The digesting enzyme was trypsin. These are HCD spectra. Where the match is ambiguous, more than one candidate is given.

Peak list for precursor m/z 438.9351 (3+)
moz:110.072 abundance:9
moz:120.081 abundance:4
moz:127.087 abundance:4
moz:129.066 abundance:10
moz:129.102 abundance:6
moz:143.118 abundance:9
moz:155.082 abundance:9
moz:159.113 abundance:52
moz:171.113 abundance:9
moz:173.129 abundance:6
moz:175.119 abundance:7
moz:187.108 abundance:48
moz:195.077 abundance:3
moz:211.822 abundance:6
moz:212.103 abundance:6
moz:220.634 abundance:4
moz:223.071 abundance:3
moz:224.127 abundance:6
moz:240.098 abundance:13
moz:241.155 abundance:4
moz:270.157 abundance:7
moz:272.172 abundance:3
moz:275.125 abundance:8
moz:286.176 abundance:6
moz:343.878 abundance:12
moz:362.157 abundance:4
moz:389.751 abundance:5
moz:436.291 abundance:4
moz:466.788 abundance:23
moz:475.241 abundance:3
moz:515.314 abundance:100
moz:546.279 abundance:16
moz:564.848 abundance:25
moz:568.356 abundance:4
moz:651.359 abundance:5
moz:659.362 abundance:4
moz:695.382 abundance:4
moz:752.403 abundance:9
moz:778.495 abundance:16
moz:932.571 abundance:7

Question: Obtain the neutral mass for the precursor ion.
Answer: 1313.783 Da [(m/z − 1.00728) × 3].

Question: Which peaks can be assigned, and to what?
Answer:
127.087 PG-CO internal
155.082 PG internal
159.113 a2+
175.119 y1+
187.108 b2+
220.634 y4++
272.172 y2+
286.176 b3+
343.878 y10+++
389.751 y7++
436.291 PPLK internal
466.788 y9++
515.314 y10++
564.848 y11++
568.356 y5+
778.495 y7+
932.571 y9+

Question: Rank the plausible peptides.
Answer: SVVPGPPLKPAPR (99%)